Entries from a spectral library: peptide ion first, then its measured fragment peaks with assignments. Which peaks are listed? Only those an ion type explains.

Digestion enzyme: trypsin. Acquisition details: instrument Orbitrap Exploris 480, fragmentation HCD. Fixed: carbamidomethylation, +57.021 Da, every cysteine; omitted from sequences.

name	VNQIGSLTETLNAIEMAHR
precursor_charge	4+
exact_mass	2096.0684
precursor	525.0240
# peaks
101.071;0.722 = imm. Q
102.055;0.623 = imm. E
110.071;0.256 = imm. H
175.119;0.469 = y1
214.116;0.215 = b2
342.175;0.309 = b3
471.231;0.325 = y8^2
514.254;0.447 = y4
527.774;0.214 = y9^2
578.299;0.460 = y10^2
581.309;0.179 = b6-18
642.822;0.254 = y11^2
643.298;1.000 = y5
756.379;0.660 = y6
827.418;0.392 = y7
941.461;0.525 = y8
//
How sure: 99%

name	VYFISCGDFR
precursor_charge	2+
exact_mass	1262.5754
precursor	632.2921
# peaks
120.081;0.222 = imm. F
136.075;1.000 = imm. Y
175.119;0.066 = y1
233.164;0.155 = internal-FI-28
235.144;0.528 = a2
261.160;0.046 = internal-FI
263.138;0.412 = b2
283.143;0.059 = internal-YF-28
305.159;0.014 = y2-17
311.137;0.055 = internal-YF
322.187;0.241 = y2
410.207;0.141 = b3
424.224;0.017 = internal-YFI
494.233;0.042 = y4
654.264;0.103 = y5
741.297;0.674 = y6
854.380;0.388 = y7
1001.449;0.634 = y8
1164.514;0.078 = y9
//
How sure: 99%

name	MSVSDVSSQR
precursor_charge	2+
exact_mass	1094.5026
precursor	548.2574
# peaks
101.071;0.062 = imm. Q
104.053;0.431 = imm. M
175.119;0.185 = y1
191.085;0.241 = a2
201.068;0.198 = b2-18
219.080;0.308 = b2
300.137;0.217 = b3-18
302.136;0.044 = internal-VSD
318.148;0.035 = b3
390.207;0.044 = y3
477.242;0.253 = y4
576.310;0.265 = y5
691.335;0.288 = y6
760.356;0.029 = y7-18
778.368;1.000 = y7
877.437;0.346 = y8
946.454;0.033 = y9-18
964.468;0.364 = y9
//
How sure: 99%